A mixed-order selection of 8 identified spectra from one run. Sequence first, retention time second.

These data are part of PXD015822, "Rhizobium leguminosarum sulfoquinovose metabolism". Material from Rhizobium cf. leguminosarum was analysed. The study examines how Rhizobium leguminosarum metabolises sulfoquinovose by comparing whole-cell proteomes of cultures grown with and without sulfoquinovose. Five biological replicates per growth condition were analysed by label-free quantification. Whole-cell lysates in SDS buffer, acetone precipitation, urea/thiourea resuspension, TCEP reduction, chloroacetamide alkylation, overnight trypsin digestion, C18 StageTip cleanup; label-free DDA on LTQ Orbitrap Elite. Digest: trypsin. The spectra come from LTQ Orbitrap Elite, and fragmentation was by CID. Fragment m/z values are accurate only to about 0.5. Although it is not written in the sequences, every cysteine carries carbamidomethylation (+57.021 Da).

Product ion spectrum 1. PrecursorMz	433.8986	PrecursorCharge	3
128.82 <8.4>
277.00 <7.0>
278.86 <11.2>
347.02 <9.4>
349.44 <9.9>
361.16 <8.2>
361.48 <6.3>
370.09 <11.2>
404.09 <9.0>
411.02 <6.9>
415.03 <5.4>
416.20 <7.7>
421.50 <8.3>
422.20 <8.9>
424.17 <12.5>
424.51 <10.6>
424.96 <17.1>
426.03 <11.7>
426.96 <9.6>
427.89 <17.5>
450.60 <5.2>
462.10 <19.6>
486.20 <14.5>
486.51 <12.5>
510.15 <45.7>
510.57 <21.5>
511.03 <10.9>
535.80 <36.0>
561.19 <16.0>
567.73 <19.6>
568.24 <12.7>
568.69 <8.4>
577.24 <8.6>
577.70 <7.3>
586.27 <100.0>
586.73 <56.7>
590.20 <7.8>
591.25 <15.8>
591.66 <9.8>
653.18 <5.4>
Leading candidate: KTVAAMHVDATR
Estimated confidence: firm
Fragment matches: [(347.02, "y(3)"), (349.44, "y(6)²⁺"), (361.16, "b(7)-H2O²⁺"), (415.03, "y(7)²⁺"), (427.89, "precursor-H2O³⁺"), (450.60, "y(8)²⁺"), (462.10, "y(4)"), (486.20, "y(9)²⁺"), (535.80, "y(10)²⁺"), (561.19, "y(5)"), (586.27, "y(11)²⁺")]
RT: 20.3 min

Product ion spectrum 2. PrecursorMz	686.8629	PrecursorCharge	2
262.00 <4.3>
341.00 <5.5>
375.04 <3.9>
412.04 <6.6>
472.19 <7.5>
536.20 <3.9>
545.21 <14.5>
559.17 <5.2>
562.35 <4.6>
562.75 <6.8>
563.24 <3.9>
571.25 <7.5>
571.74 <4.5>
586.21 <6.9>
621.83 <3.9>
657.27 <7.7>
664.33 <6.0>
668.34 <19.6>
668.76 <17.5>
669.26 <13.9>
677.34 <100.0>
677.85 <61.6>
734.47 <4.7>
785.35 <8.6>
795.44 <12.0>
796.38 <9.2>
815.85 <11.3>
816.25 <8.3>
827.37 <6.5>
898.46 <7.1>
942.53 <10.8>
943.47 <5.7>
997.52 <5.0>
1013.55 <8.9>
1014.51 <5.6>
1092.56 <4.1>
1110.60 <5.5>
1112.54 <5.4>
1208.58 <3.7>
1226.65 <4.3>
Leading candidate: METILQANPDIK
Estimated confidence: firm
Fragment matches: [(375.04, "y(3)"), (472.19, "y(4)"), (571.25, "b(5)-NH3"), (586.21, "y(5)"), (657.27, "y(6)"), (677.85, "precursor-H2O²⁺"), (785.35, "y(7)"), (898.46, "y(8)"), (1112.54, "y(10)"), (1208.58, "b(11)-H2O"), (1226.65, "b(11)")]
RT: 55.2 min

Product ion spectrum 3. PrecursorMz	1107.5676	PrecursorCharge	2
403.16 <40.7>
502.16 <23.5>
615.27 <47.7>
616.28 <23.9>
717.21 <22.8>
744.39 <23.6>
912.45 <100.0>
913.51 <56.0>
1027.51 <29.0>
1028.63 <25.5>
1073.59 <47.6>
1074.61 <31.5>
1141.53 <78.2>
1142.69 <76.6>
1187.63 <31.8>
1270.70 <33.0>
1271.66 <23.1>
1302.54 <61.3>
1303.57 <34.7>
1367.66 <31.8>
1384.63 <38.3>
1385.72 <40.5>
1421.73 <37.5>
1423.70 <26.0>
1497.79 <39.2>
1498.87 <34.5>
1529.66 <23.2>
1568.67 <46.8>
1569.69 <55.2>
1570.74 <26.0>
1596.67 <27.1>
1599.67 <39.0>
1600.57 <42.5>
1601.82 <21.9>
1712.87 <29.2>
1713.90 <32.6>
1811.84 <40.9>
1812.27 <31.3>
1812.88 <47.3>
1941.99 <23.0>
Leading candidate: DLFEIVLNEGGDPAEIVEVR
Estimated confidence: firm
Fragment matches: [(403.16, "y(3)"), (502.16, "y(4)"), (615.27, "y(5)"), (616.28, "y(5) iso1"), (717.21, "b(6)"), (744.39, "y(6)"), (912.45, "y(8)"), (913.51, "y(8) iso1"), (1027.51, "y(9)"), (1073.59, "b(9)"), (1074.61, "b(9) iso1"), (1141.53, "y(11)"), (1187.63, "b(11)"), (1270.70, "y(12)"), (1271.66, "y(12) iso1"), (1302.54, "b(12)"), (1303.57, "b(12) iso1"), (1384.63, "y(13)"), (1385.72, "y(13) iso1"), (1497.79, "y(14)"), (1498.87, "y(14) iso1"), (1596.67, "y(15)"), (1599.67, "b(15)"), (1600.57, "b(15) iso1"), (1712.87, "b(16)"), (1713.90, "b(16) iso1"), (1811.84, "b(17)")]
RT: 115.8 min

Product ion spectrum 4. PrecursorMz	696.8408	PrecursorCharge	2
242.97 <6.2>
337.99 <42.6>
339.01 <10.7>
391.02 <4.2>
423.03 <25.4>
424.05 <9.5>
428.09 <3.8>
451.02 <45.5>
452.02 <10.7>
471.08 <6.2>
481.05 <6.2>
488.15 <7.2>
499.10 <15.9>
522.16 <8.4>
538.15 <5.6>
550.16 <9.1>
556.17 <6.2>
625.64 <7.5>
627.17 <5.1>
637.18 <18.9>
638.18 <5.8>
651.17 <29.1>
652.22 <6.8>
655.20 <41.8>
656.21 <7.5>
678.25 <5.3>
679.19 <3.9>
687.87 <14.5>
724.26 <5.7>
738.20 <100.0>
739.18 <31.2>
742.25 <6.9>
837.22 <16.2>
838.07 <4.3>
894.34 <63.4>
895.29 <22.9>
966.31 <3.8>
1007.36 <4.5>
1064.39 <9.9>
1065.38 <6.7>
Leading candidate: AAADGLGVSPYSER
Estimated confidence: firm
Fragment matches: [(391.02, "y(3)"), (471.08, "a(6)"), (481.05, "b(6)-H2O"), (499.10, "b(6)"), (538.15, "b(7)-H2O"), (556.17, "b(7)"), (625.64, "y(12)²⁺"), (627.17, "a(8)"), (637.18, "b(8)-H2O"), (638.18, "b(8)-H2O iso1"), (651.17, "y(5)"), (652.22, "y(5) iso1"), (655.20, "b(8)"), (656.21, "b(8) iso1"), (687.87, "precursor-H2O²⁺"), (724.26, "b(9)-H2O"), (738.20, "y(6)"), (739.18, "y(6) iso1"), (742.25, "b(9)"), (837.22, "y(7)"), (838.07, "y(7) iso1"), (894.34, "y(8)"), (895.29, "y(8) iso1"), (1007.36, "y(9)"), (1064.39, "y(10)"), (1065.38, "y(10) iso1")]
RT: 40.0 min

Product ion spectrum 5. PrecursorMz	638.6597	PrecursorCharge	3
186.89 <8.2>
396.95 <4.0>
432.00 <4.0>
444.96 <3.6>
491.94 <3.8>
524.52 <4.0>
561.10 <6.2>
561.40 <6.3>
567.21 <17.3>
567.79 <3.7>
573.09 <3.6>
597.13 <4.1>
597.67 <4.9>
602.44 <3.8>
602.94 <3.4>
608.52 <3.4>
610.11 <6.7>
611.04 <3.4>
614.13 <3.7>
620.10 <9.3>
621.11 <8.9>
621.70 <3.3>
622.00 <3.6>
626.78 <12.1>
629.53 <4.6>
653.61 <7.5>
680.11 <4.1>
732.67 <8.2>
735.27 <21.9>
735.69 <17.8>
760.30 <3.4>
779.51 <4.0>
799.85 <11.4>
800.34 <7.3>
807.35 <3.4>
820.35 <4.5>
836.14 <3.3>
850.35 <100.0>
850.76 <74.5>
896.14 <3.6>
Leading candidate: DVTEYLATLDLPAHMPK
Estimated confidence: firm
Fragment matches: [(735.27, "y(13)²⁺"), (799.85, "y(14)²⁺"), (836.14, "b(15)²⁺"), (850.35, "y(15)²⁺")]
RT: 97.7 min

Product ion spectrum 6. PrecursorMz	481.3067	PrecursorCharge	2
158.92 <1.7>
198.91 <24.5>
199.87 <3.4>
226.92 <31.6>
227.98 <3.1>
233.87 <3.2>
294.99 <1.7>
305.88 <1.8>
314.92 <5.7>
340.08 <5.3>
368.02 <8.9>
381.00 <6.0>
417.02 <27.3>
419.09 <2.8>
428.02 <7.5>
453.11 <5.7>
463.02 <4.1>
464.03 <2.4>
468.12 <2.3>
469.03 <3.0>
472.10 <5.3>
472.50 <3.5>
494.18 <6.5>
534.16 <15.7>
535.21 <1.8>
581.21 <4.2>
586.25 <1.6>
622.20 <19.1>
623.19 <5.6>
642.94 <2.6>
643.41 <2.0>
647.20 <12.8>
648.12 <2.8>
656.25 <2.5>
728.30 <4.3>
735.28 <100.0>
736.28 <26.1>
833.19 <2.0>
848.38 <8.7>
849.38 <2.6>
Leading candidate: ILLQIFSK
Estimated confidence: firm
Fragment matches: [(198.91, "a(2)"), (226.92, "b(2)"), (233.87, "y(2)"), (340.08, "b(3)"), (368.02, "y(6)²⁺"), (381.00, "y(3)"), (468.12, "b(4)"), (472.10, "precursor-H2O²⁺"), (494.18, "y(4)"), (581.21, "b(5)"), (622.20, "y(5)"), (623.19, "y(5) iso1"), (728.30, "b(6)"), (735.28, "y(6)"), (736.28, "y(6) iso1"), (848.38, "y(7)"), (849.38, "y(7) iso1")]
RT: 75.9 min

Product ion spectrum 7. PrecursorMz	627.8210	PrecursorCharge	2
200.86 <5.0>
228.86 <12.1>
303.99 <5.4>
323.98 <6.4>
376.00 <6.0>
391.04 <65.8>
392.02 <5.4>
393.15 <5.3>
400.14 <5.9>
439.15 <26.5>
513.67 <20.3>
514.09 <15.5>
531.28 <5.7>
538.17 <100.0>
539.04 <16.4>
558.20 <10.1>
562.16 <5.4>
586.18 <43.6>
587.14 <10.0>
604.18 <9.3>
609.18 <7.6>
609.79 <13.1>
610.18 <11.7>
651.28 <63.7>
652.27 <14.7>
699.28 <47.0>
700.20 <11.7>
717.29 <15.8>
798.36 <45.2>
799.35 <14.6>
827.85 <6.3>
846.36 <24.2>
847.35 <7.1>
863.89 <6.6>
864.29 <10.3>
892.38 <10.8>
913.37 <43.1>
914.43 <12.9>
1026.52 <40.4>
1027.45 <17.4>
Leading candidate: EVLDFLFSER
Estimated confidence: firm
Fragment matches: [(303.99, "y(2)"), (323.98, "b(3)-H2O"), (391.04, "y(3)"), (392.02, "y(3) iso1"), (400.14, "y(6)²⁺"), (439.15, "b(4)-H2O"), (513.67, "y(8)²⁺"), (538.17, "y(4)"), (539.04, "y(4) iso1"), (586.18, "b(5)-H2O"), (587.14, "b(5)-H2O iso1"), (604.18, "b(5)"), (651.28, "y(5)"), (652.27, "y(5) iso1"), (699.28, "b(6)-H2O"), (700.20, "b(6)-H2O iso1"), (717.29, "b(6)"), (798.36, "y(6)"), (799.35, "y(6) iso1"), (846.36, "b(7)-H2O"), (864.29, "b(7)"), (913.37, "y(7)"), (914.43, "y(7) iso1"), (1026.52, "y(8)"), (1027.45, "y(8) iso1")]
RT: 96.5 min

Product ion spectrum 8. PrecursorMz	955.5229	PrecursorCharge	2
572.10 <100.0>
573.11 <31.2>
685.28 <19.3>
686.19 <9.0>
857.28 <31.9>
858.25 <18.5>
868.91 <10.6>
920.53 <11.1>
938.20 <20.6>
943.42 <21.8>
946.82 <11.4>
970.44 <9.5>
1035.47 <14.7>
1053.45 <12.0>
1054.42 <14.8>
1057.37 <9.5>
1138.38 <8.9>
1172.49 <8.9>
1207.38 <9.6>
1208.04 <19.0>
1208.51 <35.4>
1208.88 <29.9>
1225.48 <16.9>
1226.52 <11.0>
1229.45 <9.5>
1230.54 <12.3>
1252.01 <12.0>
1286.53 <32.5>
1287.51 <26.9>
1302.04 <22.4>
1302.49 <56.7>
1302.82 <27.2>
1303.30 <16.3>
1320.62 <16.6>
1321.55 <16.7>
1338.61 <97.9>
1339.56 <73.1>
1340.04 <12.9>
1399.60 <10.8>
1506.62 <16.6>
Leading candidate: VAAGVLIGGDSIGDIPATQR
Estimated confidence: firm
Fragment matches: [(572.10, "y(5)"), (573.11, "y(5) iso1"), (685.28, "y(6)"), (686.19, "y(6) iso1"), (857.28, "y(8)"), (858.25, "y(8) iso1"), (970.44, "y(9)"), (1035.47, "b(12)-H2O"), (1053.45, "b(12)"), (1057.37, "y(10)"), (1172.49, "y(11)"), (1225.48, "b(14)"), (1226.52, "b(14) iso1"), (1229.45, "y(12)"), (1286.53, "y(13)"), (1287.51, "y(13) iso1"), (1320.62, "b(15)-H2O"), (1338.61, "b(15)"), (1339.56, "b(15) iso1"), (1399.60, "y(14)"), (1506.62, "b(17)")]
RT: 75.3 min